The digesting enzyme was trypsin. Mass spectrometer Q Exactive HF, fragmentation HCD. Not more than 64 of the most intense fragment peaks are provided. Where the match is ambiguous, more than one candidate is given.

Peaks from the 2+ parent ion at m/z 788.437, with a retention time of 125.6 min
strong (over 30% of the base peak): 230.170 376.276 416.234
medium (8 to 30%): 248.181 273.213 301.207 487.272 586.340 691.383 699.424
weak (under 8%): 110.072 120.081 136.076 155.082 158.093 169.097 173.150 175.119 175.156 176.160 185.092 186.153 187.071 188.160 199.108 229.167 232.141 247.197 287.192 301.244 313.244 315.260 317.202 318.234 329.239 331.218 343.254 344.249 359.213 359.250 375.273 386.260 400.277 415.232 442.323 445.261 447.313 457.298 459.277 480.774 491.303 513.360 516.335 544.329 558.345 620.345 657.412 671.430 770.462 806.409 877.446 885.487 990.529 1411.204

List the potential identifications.
(tmt)-ADAVLADAEDK(tmt) (99%)

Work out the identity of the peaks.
{"internal DA": 187.071, "cleaved tag": 230.170, "a1": 273.213, "b1": 301.207, "y1-NH3": 359.250, "y1": 376.276, "b2": 416.234, "a3": 459.277, "b3": 487.272, "y2": 491.303, "a4": 558.345, "b4": 586.340, "y3": 620.345, "a5": 671.430, "y4": 691.383, "b5": 699.424, "b6": 770.462, "y5": 806.409, "y6": 877.446, "b7": 885.487, "y7": 990.529}